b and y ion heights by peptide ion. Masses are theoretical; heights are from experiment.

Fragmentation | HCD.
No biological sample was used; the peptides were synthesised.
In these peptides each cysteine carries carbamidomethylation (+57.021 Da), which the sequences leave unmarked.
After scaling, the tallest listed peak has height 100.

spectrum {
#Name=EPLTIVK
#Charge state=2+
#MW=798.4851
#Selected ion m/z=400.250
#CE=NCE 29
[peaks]
Mz: 147.11 | abundance: 56 | ann: y1
Mz: 227.10 | abundance: 1 | ann: b2
Mz: 230.66 | abundance: 1 | ann: y4 2+
Mz: 246.18 | abundance: 100 | ann: y2
Mz: 287.20 | abundance: 3 | ann: y5 2+
Mz: 335.73 | abundance: 15 | ann: y6 2+
Mz: 359.27 | abundance: 44 | ann: y3
Mz: 460.31 | abundance: 72 | ann: y4
Mz: 573.40 | abundance: 45 | ann: y5
Mz: 653.39 | abundance: 2 | ann: b6
Mz: 670.45 | abundance: 1 | ann: y6
}

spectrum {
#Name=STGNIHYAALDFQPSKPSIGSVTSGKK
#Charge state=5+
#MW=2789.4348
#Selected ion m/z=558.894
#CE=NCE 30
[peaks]
Mz: 147.11 | abundance: 5 | ann: y1
Mz: 189.09 | abundance: 19 | ann: b2
Mz: 260.66 | abundance: 5 | ann: y5 2+
Mz: 275.21 | abundance: 1 | ann: y2
Mz: 310.19 | abundance: 3 | ann: y6 2+
Mz: 332.23 | abundance: 5 | ann: y3
Mz: 353.71 | abundance: 2 | ann: y7 2+
Mz: 360.15 | abundance: 1 | ann: b4
Mz: 382.22 | abundance: 4 | ann: y8 2+
Mz: 419.26 | abundance: 13 | ann: y4
Mz: 422.70 | abundance: 1 | ann: b8 2+
Mz: 458.26 | abundance: 8 | ann: y14 3+
Mz: 514.76 | abundance: 3 | ann: b10 2+
Mz: 520.31 | abundance: 33 | ann: y5
Mz: 530.80 | abundance: 8 | ann: y11 2+
Mz: 549.97 | abundance: 1 | ann: y16 3+
Mz: 572.28 | abundance: 14 | ann: b11 2+
Mz: 588.32 | abundance: 2 | ann: y17 3+
Mz: 594.85 | abundance: 9 | ann: y12 2+
Mz: 619.38 | abundance: 5 | ann: y6
Mz: 638.37 | abundance: 6 | ann: y13 2+
Mz: 645.81 | abundance: 2 | ann: b12 2+
Mz: 686.89 | abundance: 100 | ann: y14 2+
Mz: 706.41 | abundance: 6 | ann: y7
Mz: 750.92 | abundance: 1 | ann: y15 2+
Mz: 763.43 | abundance: 17 | ann: y8
Mz: 773.36 | abundance: 2 | ann: b7
Mz: 824.46 | abundance: 3 | ann: y16 2+
Mz: 844.39 | abundance: 4 | ann: b8
Mz: 876.51 | abundance: 2 | ann: y9
Mz: 881.97 | abundance: 4 | ann: y17 2+
Mz: 915.43 | abundance: 8 | ann: b9
Mz: 963.55 | abundance: 3 | ann: y10
Mz: 1028.52 | abundance: 3 | ann: b10
Mz: 1060.60 | abundance: 31 | ann: y11
Mz: 1143.54 | abundance: 9 | ann: b11
}

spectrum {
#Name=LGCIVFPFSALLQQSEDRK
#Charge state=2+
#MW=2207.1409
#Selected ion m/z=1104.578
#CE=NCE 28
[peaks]
Mz: 303.21 | abundance: 17 | ann: y2
Mz: 331.14 | abundance: 41 | ann: b3
Mz: 418.24 | abundance: 5 | ann: y3
Mz: 444.23 | abundance: 22 | ann: b4
Mz: 543.30 | abundance: 23 | ann: b5
Mz: 634.32 | abundance: 8 | ann: y5
Mz: 690.36 | abundance: 31 | ann: b6
Mz: 759.90 | abundance: 13 | ann: y13 2+
Mz: 762.37 | abundance: 9 | ann: y6
Mz: 833.43 | abundance: 32 | ann: y14 2+
Mz: 882.97 | abundance: 9 | ann: y15 2+
Mz: 890.43 | abundance: 13 | ann: y7
Mz: 939.51 | abundance: 4 | ann: y16 2+
Mz: 1003.52 | abundance: 9 | ann: y8
Mz: 1019.52 | abundance: 4 | ann: y17 2+
Mz: 1116.60 | abundance: 8 | ann: y9
Mz: 1187.64 | abundance: 5 | ann: y10
Mz: 1205.64 | abundance: 3 | ann: b11
Mz: 1274.67 | abundance: 9 | ann: y11
Mz: 1421.74 | abundance: 5 | ann: y12
Mz: 1518.79 | abundance: 100 | ann: y13
Mz: 1665.86 | abundance: 33 | ann: y14
Mz: 1764.93 | abundance: 8 | ann: y15
}

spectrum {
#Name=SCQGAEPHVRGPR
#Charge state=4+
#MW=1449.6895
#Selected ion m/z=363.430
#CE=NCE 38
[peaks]
Mz: 175.12 | abundance: 37 | ann: y1
Mz: 241.15 | abundance: 5 | ann: y6 3+
Mz: 243.15 | abundance: 5 | ann: y4 2+
Mz: 248.07 | abundance: 6 | ann: b2
Mz: 272.17 | abundance: 5 | ann: y2
Mz: 273.50 | abundance: 7 | ann: y7 3+
Mz: 292.68 | abundance: 21 | ann: y5 2+
Mz: 329.19 | abundance: 16 | ann: y3
Mz: 361.21 | abundance: 48 | ann: y6 2+
Mz: 409.74 | abundance: 100 | ann: y7 2+
Mz: 474.26 | abundance: 10 | ann: y8 2+
Mz: 509.78 | abundance: 7 | ann: y9 2+
Mz: 538.29 | abundance: 10 | ann: y10 2+
Mz: 584.36 | abundance: 2 | ann: y5
}

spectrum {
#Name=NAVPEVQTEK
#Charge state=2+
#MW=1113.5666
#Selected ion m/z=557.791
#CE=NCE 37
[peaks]
Mz: 147.11 | abundance: 7 | ann: y1
Mz: 186.09 | abundance: 100 | ann: b2
Mz: 276.16 | abundance: 4 | ann: y2
Mz: 285.16 | abundance: 70 | ann: b3
Mz: 377.20 | abundance: 20 | ann: y3
Mz: 415.72 | abundance: 25 | ann: y7 2+
Mz: 465.25 | abundance: 1 | ann: y8 2+
Mz: 505.26 | abundance: 18 | ann: y4
Mz: 604.33 | abundance: 31 | ann: y5
Mz: 733.37 | abundance: 13 | ann: y6
Mz: 830.43 | abundance: 100 | ann: y7
Mz: 929.49 | abundance: 6 | ann: y8
Mz: 1000.53 | abundance: 1 | ann: y9
}

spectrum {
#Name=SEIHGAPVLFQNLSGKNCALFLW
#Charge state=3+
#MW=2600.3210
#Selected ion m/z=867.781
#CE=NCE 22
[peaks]
Mz: 205.10 | abundance: 55 | ann: y1
Mz: 318.18 | abundance: 100 | ann: y2
Mz: 465.25 | abundance: 25 | ann: y3
Mz: 595.28 | abundance: 13 | ann: b6
Mz: 647.33 | abundance: 13 | ann: b12 2+
Mz: 703.88 | abundance: 22 | ann: b13 2+
Mz: 747.39 | abundance: 13 | ann: b14 2+
Mz: 791.40 | abundance: 18 | ann: b8
Mz: 896.97 | abundance: 5 | ann: b17 2+
Mz: 904.49 | abundance: 15 | ann: b9
Mz: 976.99 | abundance: 6 | ann: b18 2+
Mz: 1012.50 | abundance: 36 | ann: b19 2+
Mz: 1051.54 | abundance: 12 | ann: y8
Mz: 1051.56 | abundance: 12 | ann: b10
Mz: 1069.05 | abundance: 76 | ann: b20 2+
Mz: 1108.56 | abundance: 13 | ann: y9
Mz: 1142.58 | abundance: 68 | ann: b21 2+
Mz: 1195.59 | abundance: 12 | ann: y10
Mz: 1199.12 | abundance: 12 | ann: b22 2+
}